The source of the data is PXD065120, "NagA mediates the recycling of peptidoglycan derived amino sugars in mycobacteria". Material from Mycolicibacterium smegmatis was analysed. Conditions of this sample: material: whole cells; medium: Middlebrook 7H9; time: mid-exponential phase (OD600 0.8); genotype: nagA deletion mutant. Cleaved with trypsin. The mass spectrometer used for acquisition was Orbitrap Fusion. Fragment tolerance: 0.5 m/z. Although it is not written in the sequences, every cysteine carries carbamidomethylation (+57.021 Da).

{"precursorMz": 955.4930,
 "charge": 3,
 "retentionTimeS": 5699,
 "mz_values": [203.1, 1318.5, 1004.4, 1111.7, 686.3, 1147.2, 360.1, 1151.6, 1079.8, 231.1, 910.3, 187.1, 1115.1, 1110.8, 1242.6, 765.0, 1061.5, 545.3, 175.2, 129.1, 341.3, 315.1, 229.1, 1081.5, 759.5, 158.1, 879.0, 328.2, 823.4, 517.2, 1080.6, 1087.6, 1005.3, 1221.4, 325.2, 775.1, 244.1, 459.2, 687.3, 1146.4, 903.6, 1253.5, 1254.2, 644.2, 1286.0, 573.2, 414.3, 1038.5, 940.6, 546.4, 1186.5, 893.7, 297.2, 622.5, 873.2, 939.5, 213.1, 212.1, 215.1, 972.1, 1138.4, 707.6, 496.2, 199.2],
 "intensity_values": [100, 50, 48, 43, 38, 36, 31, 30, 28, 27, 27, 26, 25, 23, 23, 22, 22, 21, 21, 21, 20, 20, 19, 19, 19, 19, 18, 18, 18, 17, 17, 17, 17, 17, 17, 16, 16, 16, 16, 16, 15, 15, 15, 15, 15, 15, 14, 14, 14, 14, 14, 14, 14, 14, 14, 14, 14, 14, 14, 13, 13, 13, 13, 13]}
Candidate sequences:
- MVEGGVATIEDVDKAVVAGLSHPM(+15.99)GPLR, probability 0.99
Modifications: oxidation on M24
Monoisotopic mass: 2863.4572 Da
Precursor error: -0.0 ppm
Intensity explained: 38%
Source protein: 3-hydroxybutyryl-CoA dehydrogenase FadB2 (fadB2, I7F734)
Residues: 207-234
Precursor neutral mass: 2863.457 Da
Residues whose order the peaks leave open: M1-V2, G4-V6, D11-D13, K14-V17, A18-L20, P23-L27
Fragment matches: a2 (203.1), y19²⁺ (1004.4), y6 (686.3), b3 (360.1), y11 (1151.6), b2 (231.1), y8 (910.3), y22³⁺ (765.0), y1 (175.2), y1-NH3 (158.1), y26³⁺ (879.0), y7 (823.4), y15³⁺ (517.2), y15²⁺ (775.1), y6 iso1 (687.3), y25²⁺ (1253.5), b7 (644.2), b6 (573.2), y18²⁺ (939.5), y20³⁺ (707.6)